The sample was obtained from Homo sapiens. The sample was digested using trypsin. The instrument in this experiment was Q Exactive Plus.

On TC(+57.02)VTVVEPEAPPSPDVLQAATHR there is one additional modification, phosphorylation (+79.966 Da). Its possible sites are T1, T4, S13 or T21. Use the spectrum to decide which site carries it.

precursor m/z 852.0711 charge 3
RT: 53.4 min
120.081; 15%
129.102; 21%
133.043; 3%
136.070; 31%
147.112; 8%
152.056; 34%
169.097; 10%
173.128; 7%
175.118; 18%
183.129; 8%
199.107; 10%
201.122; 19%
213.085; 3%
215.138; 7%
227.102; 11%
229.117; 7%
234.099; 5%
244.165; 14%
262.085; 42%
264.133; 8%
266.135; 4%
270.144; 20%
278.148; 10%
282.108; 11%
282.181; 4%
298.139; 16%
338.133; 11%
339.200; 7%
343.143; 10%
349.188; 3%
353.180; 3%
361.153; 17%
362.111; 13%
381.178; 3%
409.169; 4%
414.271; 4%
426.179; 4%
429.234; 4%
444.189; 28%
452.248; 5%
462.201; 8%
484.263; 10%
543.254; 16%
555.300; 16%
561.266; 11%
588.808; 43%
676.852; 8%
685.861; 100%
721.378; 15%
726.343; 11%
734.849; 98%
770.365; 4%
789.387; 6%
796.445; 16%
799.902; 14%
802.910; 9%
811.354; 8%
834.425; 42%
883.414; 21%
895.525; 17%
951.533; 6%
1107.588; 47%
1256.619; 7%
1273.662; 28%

With the modification at S13, the peptide reads TC(+57.02)VTVVEPEAPPS(+79.97)PDVLQAATHR. The evidence from y5 at 555.300, y7 at 796.445 and y10 at 1107.588 fits S13 and not T21. A fit to b5 at 561.266, y13²⁺ at 734.849 and y16²⁺ at 883.414 is obtained with S13 and not with T4. Localization to S13 is in line with b2 at 262.085, y13²⁺ at 734.849 and y16²⁺ at 883.414; localization to T1 is not.

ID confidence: 99%
Peak assignments: 685.861 -> y13-H3PO4²⁺; 734.849 -> y13²⁺; 1107.588 -> y10; 588.808 -> y11-H3PO4²⁺; 834.425 -> y16-H3PO4²⁺; 262.085 -> b2; 444.189 -> b4-H2O; 1273.662 -> y12-H3PO4; 883.414 -> y16²⁺; 201.122 -> internal-VT; 175.118 -> y1; 361.153 -> b3; 543.254 -> b5-H2O; 796.445 -> y7; 298.139 -> internal-PEA; 555.300 -> y5; 721.378 -> y14-H3PO4²⁺; 362.111 -> internal-PPS(+79.97); 726.343 -> y13-NH3²⁺; 227.102 -> internal-EP; 561.266 -> b5; 343.143 -> b3-H2O; 169.097 -> internal-AP; 199.107 -> internal-EP-CO; 484.263 -> y4; 462.201 -> b4; 173.128 -> internal-VT-CO; 229.117 -> internal-VE; 789.387 -> b7; 770.365 -> y14²⁺; 429.234 -> internal-TVVE; 213.085 -> internal-PD; 133.043 -> immonium C(cam)